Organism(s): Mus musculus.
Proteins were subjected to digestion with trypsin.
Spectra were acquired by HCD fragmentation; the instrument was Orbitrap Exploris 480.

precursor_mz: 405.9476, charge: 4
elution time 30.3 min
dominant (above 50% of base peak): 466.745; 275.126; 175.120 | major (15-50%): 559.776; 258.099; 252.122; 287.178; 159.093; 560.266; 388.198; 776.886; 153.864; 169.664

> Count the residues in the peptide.
The peptide is 13 residues long.

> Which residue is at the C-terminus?
R = arginine.

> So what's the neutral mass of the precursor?
Computed: 1619.761 Da. Method: (m/z − 1.00728) × 4.

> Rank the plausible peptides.
#1 HHLDGETEEERIR, near certain, 99%

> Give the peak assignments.
175.120 is y1; 287.178 is y4++; 466.745 is y7++; 559.776 is y9++; 275.126 is b2; 252.122 is b4++; 560.266 is b5

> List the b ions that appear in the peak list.
b2, b4 and b5.